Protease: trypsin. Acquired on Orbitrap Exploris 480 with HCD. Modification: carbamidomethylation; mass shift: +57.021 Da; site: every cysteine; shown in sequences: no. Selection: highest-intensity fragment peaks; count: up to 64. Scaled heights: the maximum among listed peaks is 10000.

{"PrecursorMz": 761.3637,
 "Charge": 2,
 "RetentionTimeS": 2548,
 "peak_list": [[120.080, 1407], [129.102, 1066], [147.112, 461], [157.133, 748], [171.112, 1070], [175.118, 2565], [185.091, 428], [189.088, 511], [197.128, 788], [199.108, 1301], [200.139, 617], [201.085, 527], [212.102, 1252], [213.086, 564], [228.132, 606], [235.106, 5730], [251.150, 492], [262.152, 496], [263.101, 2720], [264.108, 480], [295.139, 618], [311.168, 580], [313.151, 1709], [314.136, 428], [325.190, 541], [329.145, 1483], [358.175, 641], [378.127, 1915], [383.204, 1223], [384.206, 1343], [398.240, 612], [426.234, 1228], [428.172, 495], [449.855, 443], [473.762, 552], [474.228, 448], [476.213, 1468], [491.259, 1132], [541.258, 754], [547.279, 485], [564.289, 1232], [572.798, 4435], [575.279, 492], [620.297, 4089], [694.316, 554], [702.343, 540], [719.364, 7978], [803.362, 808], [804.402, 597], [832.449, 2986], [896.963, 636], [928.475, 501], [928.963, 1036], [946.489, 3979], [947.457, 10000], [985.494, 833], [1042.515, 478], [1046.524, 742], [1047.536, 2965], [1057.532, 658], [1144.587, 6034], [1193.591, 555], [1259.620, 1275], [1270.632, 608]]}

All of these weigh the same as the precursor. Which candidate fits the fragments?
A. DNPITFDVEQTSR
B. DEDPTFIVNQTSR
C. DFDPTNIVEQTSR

Choice C (DFDPTNIVEQTSR).

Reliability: 0.99
Peak labels:
120.080	F immonium
171.112	int. PT-CO
175.118	y1
185.091	int. DP-CO
189.088	int. TS
199.108	int. PT
200.139	int. NI-CO
213.086	int. DP
228.132	int. NI
235.106	a2
262.152	y2
263.101	b2
295.139	int. PTN-H2O
313.151	int. PTN
378.127	b3
426.234	int. PTNI
474.228	y4-NH3
491.259	y4
564.289	y10-NH3++
572.798	y10++
620.297	y5
702.343	y6-NH3
719.364	y6
832.449	y7
928.475	y8-H2O
946.489	y8
1047.536	y9
1144.587	y10
1259.620	y11